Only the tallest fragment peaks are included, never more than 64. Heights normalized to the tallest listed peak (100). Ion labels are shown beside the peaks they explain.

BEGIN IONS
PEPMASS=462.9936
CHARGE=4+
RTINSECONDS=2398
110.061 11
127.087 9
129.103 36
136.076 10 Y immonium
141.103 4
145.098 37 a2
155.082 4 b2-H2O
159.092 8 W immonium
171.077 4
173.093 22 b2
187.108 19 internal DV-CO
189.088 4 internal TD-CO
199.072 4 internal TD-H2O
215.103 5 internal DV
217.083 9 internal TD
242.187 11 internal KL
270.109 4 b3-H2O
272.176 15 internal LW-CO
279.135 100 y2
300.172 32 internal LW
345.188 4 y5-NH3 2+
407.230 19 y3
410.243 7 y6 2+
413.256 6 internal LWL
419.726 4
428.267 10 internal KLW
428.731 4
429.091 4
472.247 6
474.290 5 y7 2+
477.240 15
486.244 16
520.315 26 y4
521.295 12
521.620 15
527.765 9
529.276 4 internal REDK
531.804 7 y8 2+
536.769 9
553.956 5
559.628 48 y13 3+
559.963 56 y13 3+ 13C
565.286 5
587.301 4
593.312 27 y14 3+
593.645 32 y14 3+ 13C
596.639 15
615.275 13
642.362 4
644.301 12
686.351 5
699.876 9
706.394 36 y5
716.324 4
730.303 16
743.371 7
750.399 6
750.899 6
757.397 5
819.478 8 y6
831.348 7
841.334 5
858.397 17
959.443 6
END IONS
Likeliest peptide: ATDVDREDKLWLKPY
Confidence in the match: near certain
Competing matches: n/a
PTMs: none | Elemental formula: C84H129N21O26 | Mass error: +1.9 ppm | Cleavages seen: 9 of 14 | From protein: Ephrin type-A receptor 1 (EPHA1, P21709) | Protein positions: 585-599 | Organism: Homo sapiens | Observed mass: 1847.945 Da | Stretches of unproven order: D3-E7, P14-Y15

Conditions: Taxon: Homo sapiens. Fragmentation: HCD.